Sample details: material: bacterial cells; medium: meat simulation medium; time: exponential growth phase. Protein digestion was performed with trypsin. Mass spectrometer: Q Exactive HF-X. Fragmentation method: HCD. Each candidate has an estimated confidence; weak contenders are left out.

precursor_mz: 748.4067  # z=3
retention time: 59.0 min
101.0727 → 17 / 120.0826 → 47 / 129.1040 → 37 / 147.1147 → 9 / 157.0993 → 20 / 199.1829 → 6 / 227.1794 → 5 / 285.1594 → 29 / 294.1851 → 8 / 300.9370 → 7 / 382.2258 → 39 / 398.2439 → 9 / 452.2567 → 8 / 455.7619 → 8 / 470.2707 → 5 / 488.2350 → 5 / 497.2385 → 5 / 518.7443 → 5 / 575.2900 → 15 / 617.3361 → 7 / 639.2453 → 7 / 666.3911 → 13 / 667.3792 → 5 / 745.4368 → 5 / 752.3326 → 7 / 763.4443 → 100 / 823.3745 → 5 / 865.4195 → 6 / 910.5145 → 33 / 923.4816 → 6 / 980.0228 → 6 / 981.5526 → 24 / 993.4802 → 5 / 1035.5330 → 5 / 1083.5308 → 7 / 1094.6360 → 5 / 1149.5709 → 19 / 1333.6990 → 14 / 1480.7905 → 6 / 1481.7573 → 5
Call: GVQLIN(deam)HGEEALAFPGTTLFK
Estimated confidence: probable, 90%
Modifications: deamidation on N6
Theoretical neutral mass: 2242.1634 Da
Error: +15.5 ppm
Bonds covered: 11 of 20
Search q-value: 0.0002
Neutral mass: 2242.198 Da
Ion assignments:
147.11	y1+
294.19	y2+
666.39	y6+
763.44	y7+
382.23	y7++
910.51	y8+
455.76	y8++
981.55	y9+
1094.64	y10+
1480.79	y14+
923.48	y17++
980.02	y18++
157.10	b2+
285.16	b3+
398.24	b4+
1149.57	b11+
575.29	b11++
1333.70	b13+
745.44	y7-H2O+
129.10	a2+
199.18	internal-LI-CO
227.18	internal-LI
470.27	internal-QLIN(deam)
617.34	internal-PGTTLF
101.07	immonium Q
120.08	immonium F